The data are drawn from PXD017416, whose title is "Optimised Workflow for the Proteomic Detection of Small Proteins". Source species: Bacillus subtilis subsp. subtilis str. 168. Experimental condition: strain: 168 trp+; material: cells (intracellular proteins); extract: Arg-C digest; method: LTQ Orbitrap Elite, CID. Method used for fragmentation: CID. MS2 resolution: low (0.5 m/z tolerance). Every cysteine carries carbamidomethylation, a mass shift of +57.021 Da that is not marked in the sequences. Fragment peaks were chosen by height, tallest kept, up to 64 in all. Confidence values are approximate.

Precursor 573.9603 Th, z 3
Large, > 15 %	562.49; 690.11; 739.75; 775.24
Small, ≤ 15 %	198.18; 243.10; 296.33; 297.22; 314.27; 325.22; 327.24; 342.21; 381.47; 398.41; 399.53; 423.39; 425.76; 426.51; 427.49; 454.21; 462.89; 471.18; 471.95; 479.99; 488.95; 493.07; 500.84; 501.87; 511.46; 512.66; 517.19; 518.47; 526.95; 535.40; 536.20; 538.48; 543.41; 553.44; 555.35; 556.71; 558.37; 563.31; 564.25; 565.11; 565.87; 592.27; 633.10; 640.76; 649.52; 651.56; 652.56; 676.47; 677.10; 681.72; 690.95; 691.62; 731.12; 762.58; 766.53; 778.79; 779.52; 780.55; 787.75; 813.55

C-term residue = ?
Lysine (K)

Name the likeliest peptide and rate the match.
GNAVNNKDQQIDYLK 99%

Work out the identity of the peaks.
342.21 [b4], 423.39 [y3], 517.19 [y13+++], 535.40 [b10++], 538.48 [y4], 633.10 [y10++], 649.52 [b12++], 651.56 [y5], 652.56 [y5 iso1], 690.11 [y11++], 739.75 [y12++], 775.24 [y13++], 779.52 [y6], 780.55 [y6 iso1]

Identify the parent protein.
Uncharacterized protein YfjT (yfjT, O35041), residues 2 to 16.

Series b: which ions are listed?
b4, b10 and b12.

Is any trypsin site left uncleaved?
The missed-cleavage count is 1, with no cut after K7.